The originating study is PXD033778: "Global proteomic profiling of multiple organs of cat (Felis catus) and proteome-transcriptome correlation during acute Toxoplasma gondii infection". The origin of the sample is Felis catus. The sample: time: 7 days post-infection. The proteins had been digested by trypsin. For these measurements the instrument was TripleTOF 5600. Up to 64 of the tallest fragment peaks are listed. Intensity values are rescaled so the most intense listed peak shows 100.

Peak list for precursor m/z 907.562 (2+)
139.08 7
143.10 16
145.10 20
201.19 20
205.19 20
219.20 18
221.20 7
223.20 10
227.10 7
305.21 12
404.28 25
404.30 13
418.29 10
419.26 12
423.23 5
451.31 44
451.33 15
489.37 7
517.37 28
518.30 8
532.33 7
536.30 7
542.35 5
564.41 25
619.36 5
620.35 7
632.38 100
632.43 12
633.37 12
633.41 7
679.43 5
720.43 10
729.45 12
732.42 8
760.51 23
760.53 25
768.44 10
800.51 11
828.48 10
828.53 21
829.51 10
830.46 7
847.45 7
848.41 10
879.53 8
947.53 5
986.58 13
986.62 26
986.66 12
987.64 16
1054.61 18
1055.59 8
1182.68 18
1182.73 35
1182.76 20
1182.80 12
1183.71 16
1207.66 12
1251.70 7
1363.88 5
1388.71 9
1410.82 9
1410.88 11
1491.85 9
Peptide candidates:
1. (+304.21)-VLDPVPEPVIK(+304.21) (99%)
Calculated monoisotopic mass: 1813.1174 Da | Explained intensity: 36% | Backbone bonds with an ion: 7 of 10 | From protein: Ig-like domain-containing protein (CD48, A0ABI7XTJ8) | Residues: 124-134 | Observed mass: 1813.109 Da
Interpreted peaks:
404.28  b1
489.37  a2
517.37  b2
564.41  y2
632.38  b3
729.45  b4
760.53  y4
828.53  b5
986.62  y6
1054.61  b7
1182.73  y8
1410.88  y10